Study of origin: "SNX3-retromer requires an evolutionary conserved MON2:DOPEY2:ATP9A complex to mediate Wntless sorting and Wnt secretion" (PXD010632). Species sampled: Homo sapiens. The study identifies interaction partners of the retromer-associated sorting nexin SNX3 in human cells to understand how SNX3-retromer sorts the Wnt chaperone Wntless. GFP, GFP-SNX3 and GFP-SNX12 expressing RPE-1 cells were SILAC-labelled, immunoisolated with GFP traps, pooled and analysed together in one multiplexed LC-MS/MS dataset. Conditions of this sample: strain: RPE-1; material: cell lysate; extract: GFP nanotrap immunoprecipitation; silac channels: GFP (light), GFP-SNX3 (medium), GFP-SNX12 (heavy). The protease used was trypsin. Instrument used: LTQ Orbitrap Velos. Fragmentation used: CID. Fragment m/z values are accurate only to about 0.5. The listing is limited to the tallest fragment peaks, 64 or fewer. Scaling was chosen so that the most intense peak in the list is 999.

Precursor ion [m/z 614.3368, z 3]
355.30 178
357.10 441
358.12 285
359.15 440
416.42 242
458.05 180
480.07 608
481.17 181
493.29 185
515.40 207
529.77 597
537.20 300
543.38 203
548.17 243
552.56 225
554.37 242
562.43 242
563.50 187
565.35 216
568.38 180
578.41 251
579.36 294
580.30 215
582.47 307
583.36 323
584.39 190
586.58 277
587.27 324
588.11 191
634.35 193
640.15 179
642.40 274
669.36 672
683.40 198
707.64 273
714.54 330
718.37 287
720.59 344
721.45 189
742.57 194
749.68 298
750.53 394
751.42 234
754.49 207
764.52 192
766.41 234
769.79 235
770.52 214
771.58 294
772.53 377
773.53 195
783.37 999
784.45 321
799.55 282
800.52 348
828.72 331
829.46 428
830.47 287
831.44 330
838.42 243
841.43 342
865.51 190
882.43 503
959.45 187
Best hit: K[Label:13C(6)15N(2)]AHLMEIQVNGGTVAEK[Label:13C(6)15N(2)]
Posterior probability: 80%
Assignments: 783.37: y8 | 669.36: y7 | 480.07: b8++ | 529.77: b9++ | 882.43: y9 | 831.44: b7 | 587.27: b10++ | 784.45: y8 isotope | 718.37: b6 | 416.42: b7++ | 562.43: y11++ | 959.45: b8 | 355.30: y3